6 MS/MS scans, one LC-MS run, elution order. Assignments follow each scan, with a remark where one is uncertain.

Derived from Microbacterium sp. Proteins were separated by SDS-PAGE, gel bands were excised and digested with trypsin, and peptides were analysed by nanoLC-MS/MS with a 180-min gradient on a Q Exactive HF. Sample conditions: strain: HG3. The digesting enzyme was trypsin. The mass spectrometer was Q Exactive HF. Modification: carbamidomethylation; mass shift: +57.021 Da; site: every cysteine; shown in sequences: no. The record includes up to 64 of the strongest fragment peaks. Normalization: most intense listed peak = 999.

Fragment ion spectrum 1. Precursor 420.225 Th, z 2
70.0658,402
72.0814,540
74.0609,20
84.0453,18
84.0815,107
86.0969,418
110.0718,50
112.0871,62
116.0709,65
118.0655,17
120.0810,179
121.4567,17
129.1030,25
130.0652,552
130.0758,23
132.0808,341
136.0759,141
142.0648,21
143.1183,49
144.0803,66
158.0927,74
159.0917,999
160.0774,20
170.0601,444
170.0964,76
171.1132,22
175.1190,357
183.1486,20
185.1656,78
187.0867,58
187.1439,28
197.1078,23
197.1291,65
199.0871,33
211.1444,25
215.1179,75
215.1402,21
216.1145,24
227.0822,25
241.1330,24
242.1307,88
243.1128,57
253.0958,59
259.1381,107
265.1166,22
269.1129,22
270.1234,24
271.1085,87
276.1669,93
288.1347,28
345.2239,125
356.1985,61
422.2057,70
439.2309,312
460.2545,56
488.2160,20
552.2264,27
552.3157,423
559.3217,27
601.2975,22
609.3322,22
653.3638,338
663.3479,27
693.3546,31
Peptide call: unidentified

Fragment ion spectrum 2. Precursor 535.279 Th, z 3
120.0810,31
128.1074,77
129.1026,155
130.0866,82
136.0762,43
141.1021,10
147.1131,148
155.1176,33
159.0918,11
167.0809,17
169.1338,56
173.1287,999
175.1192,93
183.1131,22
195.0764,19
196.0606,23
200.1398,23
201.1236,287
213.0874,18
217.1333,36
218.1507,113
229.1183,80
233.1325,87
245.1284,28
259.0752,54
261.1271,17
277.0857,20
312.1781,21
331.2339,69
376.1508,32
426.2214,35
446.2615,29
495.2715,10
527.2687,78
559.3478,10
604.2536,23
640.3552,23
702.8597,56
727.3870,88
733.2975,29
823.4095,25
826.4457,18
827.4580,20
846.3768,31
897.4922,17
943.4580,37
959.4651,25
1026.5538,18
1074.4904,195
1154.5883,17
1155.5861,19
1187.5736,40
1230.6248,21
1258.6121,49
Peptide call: LYRNPPRGEGETSK
Est. probability: 30%
Other candidates: VDADKTGAVCGLELR - 15%
The evidence is split between these peptides.
Peak annotations under the best match: 129.1026 [y1-H2O] | 130.0866 [y1-NH3] | 136.0762 [imm. Y] | 147.1131 [y1] | 159.0918 [y3-H2O(2+)] | 217.1333 [b3(2+)] | 261.1271 [y5(2+)] | 897.4922 [b7] | 943.4580 [y9-NH3]

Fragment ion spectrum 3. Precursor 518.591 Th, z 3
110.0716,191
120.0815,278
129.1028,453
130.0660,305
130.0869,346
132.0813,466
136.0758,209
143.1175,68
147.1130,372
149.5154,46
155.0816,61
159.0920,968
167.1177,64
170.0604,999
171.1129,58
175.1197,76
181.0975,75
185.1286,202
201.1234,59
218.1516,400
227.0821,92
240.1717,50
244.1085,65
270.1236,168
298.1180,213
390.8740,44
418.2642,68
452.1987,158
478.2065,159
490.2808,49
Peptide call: none found

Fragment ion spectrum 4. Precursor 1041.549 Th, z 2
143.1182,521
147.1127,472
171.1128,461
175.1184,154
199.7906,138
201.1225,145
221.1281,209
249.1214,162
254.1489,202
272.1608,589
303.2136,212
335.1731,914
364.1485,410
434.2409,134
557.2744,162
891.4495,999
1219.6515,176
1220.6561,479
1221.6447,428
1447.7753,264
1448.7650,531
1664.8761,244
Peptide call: none found

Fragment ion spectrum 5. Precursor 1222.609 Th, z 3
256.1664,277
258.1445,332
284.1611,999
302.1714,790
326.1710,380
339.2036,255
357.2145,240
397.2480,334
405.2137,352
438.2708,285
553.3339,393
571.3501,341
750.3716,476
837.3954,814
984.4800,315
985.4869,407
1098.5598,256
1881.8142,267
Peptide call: no peptide assigned

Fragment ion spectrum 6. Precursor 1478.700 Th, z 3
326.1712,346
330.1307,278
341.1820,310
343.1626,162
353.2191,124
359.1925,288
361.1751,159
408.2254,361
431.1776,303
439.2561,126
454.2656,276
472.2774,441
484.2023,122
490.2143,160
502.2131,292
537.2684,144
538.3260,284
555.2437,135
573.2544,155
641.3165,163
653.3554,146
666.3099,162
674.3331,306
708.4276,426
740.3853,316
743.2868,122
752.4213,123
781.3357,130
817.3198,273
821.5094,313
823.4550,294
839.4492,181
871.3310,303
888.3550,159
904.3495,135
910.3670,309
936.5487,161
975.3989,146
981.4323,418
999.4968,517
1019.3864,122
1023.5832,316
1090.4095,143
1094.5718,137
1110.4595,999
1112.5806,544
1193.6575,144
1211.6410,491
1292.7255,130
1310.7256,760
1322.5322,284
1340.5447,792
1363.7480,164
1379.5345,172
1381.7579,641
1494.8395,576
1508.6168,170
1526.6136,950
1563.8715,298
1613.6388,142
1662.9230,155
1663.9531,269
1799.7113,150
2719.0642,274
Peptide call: not identified